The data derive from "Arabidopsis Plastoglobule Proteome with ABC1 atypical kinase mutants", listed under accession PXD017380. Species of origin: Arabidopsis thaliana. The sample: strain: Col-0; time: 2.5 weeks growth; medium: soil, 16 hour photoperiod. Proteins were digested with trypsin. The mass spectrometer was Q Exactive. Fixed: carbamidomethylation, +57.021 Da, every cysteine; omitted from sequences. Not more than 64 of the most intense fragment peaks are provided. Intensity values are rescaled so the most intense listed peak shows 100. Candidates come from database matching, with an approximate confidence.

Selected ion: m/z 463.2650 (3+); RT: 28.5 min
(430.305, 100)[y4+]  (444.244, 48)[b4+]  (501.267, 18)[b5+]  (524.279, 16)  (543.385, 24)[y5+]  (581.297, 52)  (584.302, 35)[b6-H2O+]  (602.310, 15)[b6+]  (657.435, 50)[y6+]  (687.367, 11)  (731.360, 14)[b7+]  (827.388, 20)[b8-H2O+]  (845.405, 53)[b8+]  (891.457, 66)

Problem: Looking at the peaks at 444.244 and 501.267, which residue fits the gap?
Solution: Difference 57.023, in line with glycine (G) (residue mass 57.021).

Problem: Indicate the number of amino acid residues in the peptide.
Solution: The peptide has 13 residues.

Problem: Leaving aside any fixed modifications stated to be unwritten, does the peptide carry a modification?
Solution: No.

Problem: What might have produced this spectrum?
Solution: SKLDGTENIALVK
How sure: 99%